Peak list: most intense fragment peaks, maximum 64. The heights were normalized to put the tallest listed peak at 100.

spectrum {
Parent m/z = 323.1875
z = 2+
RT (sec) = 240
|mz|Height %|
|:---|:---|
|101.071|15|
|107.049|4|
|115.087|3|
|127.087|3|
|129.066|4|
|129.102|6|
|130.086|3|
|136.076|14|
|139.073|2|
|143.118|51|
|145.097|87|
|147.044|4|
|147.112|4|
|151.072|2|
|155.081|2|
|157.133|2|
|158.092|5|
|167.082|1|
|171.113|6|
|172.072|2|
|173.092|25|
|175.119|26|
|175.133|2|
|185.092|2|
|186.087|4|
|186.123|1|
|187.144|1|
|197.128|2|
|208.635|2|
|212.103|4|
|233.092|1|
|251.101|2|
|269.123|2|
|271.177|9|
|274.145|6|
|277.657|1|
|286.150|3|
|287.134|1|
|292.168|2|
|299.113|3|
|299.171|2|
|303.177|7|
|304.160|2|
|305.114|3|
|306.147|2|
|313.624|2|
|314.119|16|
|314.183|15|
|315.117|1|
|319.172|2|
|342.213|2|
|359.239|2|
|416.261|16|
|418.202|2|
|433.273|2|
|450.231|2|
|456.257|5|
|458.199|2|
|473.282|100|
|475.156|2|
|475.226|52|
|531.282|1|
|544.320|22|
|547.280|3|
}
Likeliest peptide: TAGGAIR
Est. probability: 99%
Mods: none
Elemental formula: C26H48N10O9
Bonds covered: 5 of 6
Measured neutral mass: 644.360 Da
Residues whose order the peaks leave open: A5-I6
Fragment ions:
  473.282 y(5)+
  145.097 a(2)+
  175.119 y(1)+
  173.092 b(2)+
  544.320 y(6)+
  416.261 y(4)+
  101.071 int(AG-CO)
  314.183 precursor-H2O++
  271.177 y(2)-NH3+
  456.257 y(5)-NH3+
  158.092 y(1)-NH3+
  129.066 int(AG)
  186.087 int(AGG)
  212.103 b(3)-H2O+
  299.171 int(GGAI)
  155.081 b(2)-H2O+
  359.239 y(3)+
  208.635 y(4)++
  269.123 b(4)-H2O+
  342.213 y(3)-NH3+
  287.134 b(4)+

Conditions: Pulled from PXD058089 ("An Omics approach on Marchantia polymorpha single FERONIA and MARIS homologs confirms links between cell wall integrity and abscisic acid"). The sample was obtained from Marchantia polymorpha. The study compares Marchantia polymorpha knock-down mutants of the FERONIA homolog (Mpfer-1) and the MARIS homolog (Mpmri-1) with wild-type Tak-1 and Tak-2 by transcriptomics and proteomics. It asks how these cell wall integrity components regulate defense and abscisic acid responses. Sample conditions: run type: fraction series; material: thallus with rhizoids; pooled conditions: Tak-1, Tak-2, Mpfer-1, Mpmri-1; extract: strong cation exchange fractionation; fraction: SCX fraction 6. The enzyme used for digestion was trypsin. Instrument and fragmentation method: Q Exactive Plus, HCD.